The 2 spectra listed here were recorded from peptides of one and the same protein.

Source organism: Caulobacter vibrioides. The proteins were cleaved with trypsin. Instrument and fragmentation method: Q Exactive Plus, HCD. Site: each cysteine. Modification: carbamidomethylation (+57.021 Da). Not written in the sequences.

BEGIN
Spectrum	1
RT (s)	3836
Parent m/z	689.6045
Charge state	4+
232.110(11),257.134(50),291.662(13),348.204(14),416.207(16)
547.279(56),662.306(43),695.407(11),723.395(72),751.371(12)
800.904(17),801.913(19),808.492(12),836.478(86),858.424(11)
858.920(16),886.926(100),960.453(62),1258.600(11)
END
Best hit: CVRPPILFGDVSRPAPMTVDWWR - secure, 99%
Labelled peaks:
886.93 y15++
836.48 b7
723.40 b6
960.45 y16++
547.28 y3
257.13 b4++
662.31 y4
800.90 y13++
416.21 b3
858.92 y14++ 13C
751.37 y12++
232.11 a2
858.42 y14++
1258.60 y10

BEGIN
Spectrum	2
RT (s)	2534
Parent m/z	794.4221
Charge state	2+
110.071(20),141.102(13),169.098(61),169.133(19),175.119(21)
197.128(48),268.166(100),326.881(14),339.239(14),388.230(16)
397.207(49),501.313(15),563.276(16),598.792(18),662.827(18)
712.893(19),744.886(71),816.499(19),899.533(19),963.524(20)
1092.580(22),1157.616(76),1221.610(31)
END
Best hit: VPAVEEM(ox)TTLLAAAR - secure, 99%
Labelled peaks:
268.17 b3
1157.62 y11-CH4SO
744.89 y14++
169.10 int. PA
397.21 int. PAVE
197.13 b2
1221.61 y11
1092.58 y10
175.12 y1
963.52 y9
712.89 y14-CH4SO++
169.13 a2
816.50 y8
899.53 y9-CH4SO
388.23 y4
501.31 y5
141.10 int. PA-CO

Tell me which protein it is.
5-methyltetrahydropteroyltriglutamate--homocysteine methyltransferase (metE, Q9AAW1).

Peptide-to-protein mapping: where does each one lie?
CVRPPILFGDVSRPAPMTVDWWR (540-562), VPAVEEMTTLLAAAR (722-736).

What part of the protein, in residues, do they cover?
5%, that is 38 of 777 residues.